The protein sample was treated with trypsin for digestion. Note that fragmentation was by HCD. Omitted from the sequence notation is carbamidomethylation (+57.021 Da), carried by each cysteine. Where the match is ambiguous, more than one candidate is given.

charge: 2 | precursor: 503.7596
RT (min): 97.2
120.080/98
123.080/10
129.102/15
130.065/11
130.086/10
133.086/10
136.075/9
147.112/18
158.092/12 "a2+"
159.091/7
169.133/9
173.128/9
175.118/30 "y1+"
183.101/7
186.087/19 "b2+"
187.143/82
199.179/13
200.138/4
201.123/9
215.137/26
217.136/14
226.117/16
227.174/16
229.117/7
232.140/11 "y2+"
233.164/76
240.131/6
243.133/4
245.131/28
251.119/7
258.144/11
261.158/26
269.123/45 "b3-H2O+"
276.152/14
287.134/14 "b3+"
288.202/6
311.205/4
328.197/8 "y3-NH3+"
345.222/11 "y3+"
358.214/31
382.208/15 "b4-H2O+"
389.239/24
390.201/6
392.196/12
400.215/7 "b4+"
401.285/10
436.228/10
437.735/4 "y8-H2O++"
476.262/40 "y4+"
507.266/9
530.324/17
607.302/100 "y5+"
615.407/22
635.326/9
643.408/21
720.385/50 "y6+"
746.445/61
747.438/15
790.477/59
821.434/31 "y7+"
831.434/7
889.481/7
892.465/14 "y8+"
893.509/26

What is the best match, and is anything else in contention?
1. [Carbamyl]-AATLMMLGR: 99%